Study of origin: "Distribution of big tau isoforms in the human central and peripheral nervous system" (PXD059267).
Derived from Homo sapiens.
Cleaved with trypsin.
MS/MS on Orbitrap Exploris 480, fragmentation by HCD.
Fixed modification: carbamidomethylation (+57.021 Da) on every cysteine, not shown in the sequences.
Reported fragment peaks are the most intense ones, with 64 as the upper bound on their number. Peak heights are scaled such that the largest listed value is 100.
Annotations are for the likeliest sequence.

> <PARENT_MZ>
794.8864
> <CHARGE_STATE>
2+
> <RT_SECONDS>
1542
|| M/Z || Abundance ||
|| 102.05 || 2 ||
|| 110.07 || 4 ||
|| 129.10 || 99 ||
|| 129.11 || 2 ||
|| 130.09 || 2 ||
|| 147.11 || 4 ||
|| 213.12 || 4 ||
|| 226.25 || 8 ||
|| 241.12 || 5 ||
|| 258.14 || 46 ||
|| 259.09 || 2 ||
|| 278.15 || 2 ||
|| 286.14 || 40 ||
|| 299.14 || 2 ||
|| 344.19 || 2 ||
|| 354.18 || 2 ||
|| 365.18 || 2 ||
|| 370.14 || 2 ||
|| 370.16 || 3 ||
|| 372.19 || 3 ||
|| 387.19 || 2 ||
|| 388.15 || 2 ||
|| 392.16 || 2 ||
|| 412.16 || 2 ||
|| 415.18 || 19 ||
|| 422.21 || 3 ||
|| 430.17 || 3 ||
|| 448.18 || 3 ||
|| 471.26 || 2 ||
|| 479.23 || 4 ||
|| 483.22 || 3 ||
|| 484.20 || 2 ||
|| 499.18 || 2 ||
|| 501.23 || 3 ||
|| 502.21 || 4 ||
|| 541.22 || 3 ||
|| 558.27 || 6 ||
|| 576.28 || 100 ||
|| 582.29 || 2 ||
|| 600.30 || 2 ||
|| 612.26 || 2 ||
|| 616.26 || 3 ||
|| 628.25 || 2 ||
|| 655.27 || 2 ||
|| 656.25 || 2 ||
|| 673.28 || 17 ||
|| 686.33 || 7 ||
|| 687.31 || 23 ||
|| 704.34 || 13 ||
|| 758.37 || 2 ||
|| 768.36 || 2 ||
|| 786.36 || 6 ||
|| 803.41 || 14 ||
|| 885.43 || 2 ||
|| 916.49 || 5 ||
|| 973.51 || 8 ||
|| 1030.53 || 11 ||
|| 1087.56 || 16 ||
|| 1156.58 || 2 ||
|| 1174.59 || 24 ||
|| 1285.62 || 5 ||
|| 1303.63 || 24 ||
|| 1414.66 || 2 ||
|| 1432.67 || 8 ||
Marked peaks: 102.05: imm E, 129.10: a1, 130.09: y1-NH3, 147.11: y1, 258.14: a2, 259.09: internal EE, 278.15: y2, 286.14: b2, 299.14: internal PGGS, 365.18: y3, 387.19: a3, 415.18: b3, 422.21: y4, 430.17: internal PGGSM, 479.23: y5, 484.20: b4-H2O, 502.21: b4, 541.22: b5-H2O, 558.27: y6-H2O, 576.28: y6, 616.26: b6, 655.27: b7-H2O, 673.28: b7, 686.33: y7-H2O, 687.31: y7-NH3, 704.34: y7, 758.37: a8, 786.36: b8, 803.41: y8, 885.43: b9, 916.49: y9, 973.51: y10, 1030.53: y11, 1087.56: y12, 1156.58: y13-H2O, 1174.59: y13, 1285.62: y14-H2O, 1303.63: y14, 1414.66: y15-H2O, 1432.67: y15
Leading candidate: (carb)-LEESGGGLVQPGGSMK - favoured
Observed mass: 1587.758 Da